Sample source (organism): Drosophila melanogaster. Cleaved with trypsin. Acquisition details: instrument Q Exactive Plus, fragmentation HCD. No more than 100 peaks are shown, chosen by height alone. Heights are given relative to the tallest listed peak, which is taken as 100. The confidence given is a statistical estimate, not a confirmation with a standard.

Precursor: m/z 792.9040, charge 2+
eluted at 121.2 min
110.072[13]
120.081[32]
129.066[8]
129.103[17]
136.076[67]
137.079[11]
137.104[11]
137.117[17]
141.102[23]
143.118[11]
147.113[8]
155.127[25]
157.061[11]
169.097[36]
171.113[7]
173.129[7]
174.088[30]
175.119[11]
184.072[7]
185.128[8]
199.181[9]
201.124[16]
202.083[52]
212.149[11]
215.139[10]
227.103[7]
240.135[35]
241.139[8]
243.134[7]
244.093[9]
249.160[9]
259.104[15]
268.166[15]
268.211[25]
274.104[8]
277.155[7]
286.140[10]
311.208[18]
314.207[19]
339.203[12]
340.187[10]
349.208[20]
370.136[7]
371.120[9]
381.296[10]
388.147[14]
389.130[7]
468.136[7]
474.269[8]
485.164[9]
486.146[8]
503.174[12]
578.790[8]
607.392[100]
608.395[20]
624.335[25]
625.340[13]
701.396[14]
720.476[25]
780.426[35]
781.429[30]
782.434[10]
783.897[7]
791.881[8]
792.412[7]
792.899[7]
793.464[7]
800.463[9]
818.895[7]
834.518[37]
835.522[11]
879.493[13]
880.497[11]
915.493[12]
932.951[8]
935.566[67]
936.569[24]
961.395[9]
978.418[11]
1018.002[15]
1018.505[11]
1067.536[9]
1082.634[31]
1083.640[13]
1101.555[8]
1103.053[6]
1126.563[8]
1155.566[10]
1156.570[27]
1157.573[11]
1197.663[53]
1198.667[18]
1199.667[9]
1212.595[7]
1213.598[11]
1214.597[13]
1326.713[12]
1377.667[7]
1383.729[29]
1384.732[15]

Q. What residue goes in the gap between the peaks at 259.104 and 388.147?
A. The observed gap, 129.043, agrees with the residue mass of glutamate (E), 129.043.

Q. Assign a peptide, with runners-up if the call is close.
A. NSGEDFTNLPEILK[Label:13C(6)15N(2)]
Probability: 0.99
Could also be: n/a

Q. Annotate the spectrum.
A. y1 (155.13); y2 (268.21); y3 (381.30); y5 (607.39); y6 (720.48); y7 (834.52); y8 (935.57); y9 (1082.63); y10 (1197.66); y11 (1326.71); y12 (1383.73); b2 (202.08); b3 (259.10); b4 (388.15); b5 (503.17); b9 (978.42); y1-18 (137.12); b2-18 (184.07); b4-18 (370.14); b4-17 (371.12); b5-18 (485.16); b5-17 (486.15); b9-17 (961.40); a2 (174.09); prec-18^2 (783.90); prec^2 (792.90); int EI-28 (215.14); int PE (227.10); int EI (243.13); int SGE (274.10); int LPE (340.19); int SGED (389.13); Imm-F (120.08); y5 isotope (608.40); y7 isotope (835.52); y8 isotope (936.57); y9 isotope (1083.64); y10 isotope (1198.67); y10 2nd isotope (1199.67); y12 isotope (1384.73)